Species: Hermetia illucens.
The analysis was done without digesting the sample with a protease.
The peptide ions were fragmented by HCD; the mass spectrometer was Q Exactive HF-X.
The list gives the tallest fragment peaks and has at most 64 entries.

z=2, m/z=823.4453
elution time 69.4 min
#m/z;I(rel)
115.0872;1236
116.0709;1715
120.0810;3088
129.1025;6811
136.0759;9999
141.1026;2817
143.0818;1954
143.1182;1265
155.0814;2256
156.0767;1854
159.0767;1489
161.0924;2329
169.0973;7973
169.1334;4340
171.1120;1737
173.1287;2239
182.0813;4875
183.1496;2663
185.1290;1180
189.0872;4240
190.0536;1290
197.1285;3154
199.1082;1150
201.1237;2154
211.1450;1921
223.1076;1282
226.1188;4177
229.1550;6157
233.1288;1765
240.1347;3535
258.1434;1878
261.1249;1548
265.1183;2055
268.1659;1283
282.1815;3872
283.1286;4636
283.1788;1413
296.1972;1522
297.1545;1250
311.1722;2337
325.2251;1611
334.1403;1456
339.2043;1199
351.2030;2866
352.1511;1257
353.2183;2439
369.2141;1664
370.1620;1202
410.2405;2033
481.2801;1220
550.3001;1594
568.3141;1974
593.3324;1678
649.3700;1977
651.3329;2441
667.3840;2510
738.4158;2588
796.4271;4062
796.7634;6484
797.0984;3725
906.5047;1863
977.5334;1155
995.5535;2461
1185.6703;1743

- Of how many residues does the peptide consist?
  Length: 18 residues.

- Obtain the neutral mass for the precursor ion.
  Mass (neutral) 1644.876 Da, computed as (m/z − 1.00728) × 2.

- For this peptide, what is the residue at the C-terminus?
  Y = tyrosine.

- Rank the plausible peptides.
  SAVGGPVVASVAPAISTY
Probability: 99%

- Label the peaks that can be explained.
  136.08 = imm Y | 159.08 = b2 | 182.08 = y1 | 240.13 = b3-H2O | 258.14 = b3 | 265.12 = y2-H2O | 268.17 = int VAP | 282.18 = int PAI | 283.13 = y2 | 296.20 = int PVV | 297.15 = b4-H2O | 311.17 = int VGGP | 339.20 = int VAPA | 352.15 = y3-H2O | 353.22 = int GPVV | 369.21 = int PAIS | 370.16 = y3 | 550.30 = b7-H2O | 568.31 = b7 | 649.37 = b8-H2O | 651.33 = y6 | 667.38 = b8 | 738.42 = b9 | 906.50 = b11-H2O | 977.53 = b12-H2O | 995.55 = b12